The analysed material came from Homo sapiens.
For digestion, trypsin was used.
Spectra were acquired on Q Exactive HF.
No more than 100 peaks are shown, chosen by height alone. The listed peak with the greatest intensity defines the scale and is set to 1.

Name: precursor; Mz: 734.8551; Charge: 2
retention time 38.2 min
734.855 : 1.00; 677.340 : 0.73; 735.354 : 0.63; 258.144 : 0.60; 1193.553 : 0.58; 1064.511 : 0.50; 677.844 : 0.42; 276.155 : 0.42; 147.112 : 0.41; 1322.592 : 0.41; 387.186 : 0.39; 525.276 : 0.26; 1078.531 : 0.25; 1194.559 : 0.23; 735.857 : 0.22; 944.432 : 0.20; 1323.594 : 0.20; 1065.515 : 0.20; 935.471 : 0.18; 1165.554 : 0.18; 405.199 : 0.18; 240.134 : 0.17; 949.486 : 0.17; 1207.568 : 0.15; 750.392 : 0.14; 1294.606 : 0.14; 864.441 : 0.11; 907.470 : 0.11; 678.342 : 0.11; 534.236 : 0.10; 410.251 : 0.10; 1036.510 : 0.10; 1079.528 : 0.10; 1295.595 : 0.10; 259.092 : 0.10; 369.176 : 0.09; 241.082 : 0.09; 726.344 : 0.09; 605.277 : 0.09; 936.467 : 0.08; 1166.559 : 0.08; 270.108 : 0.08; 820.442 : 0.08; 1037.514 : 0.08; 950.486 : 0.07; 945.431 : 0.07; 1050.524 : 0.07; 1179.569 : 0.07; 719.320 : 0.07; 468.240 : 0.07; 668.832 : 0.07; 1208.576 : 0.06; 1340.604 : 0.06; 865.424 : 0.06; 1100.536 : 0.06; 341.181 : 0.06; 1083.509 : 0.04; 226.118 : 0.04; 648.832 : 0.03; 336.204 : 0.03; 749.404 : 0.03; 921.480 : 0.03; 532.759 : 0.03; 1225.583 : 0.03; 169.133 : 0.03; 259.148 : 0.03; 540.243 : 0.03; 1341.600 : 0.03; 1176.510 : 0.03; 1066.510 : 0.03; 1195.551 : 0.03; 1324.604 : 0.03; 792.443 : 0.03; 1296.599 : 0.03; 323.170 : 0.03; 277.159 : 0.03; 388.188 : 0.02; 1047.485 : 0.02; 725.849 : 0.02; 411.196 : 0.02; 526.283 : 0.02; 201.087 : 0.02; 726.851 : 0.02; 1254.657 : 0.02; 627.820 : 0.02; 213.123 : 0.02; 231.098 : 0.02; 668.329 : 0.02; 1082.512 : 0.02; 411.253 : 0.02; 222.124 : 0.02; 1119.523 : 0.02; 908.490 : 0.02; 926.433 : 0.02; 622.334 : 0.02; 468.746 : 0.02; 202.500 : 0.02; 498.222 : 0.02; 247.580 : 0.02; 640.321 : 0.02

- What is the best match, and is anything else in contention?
  DGPVRPQNAEEEK (99%)

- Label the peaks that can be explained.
  - y_1, 147.112
- AE internal, 201.087
- PQ internal, 226.118
- EE-CO internal, 231.098
- EE-H2O internal, 241.082
- y_2-H2O, 258.144
- EE internal, 259.092
- y_2-H2O M+1, 259.148
- b_3, 270.108
- y_2, 276.155
- y_2 M+1, 277.159
- a_4, 341.181
- b_4, 369.176
- y_3-H2O, 387.186
- y_3-H2O M+1, 388.188
- y_3, 405.199
- GPVR internal, 410.251
- PQNA internal, 411.196
- GPVR internal M+1, 411.253
- b_9++, 468.240
- b_9++ M+1, 468.746
- b_5, 525.276
- b_5 M+1, 526.283
- b_10++, 532.759
- y_4, 534.236
- PQNAE internal, 540.243
- y_5, 605.277
- b_6, 622.334
- y_11-NH3++, 640.321
- y_11++, 648.832
- y_12-H2O++, 668.329
- y_12-NH3++, 668.832
- y_12++, 677.340
- y_12++ M+1, 677.844
- y_12++ M+2, 678.342
- y_6, 719.320
- p-H2O++, 725.849
- p-NH3++, 726.344
- p-NH3++ M+1, 726.851
- p++, 734.855
- p++ M+1, 735.354
- p++ M+2, 735.857
- b_7, 750.392
- b_8, 864.441
- a_9, 907.470
- y_8-H2O, 926.433
- b_9, 935.471
- b_9 M+1, 936.467
- y_8, 944.432
- y_8 M+1, 945.431
- a_10, 1036.510
- a_10 M+1, 1037.514
- b_10-NH3, 1047.485
- b_10, 1064.511
- b_10 M+1, 1065.515
- b_10 M+2, 1066.510
- y_9-H2O, 1082.512
- y_9-NH3, 1083.509
- y_9, 1100.536
- a_11, 1165.554
- a_11 M+1, 1166.559
- b_11, 1193.553
- b_11 M+1, 1194.559
- a_12, 1294.606
- b_12, 1322.592
- b_12 M+1, 1323.594
- b_12 M+2, 1324.604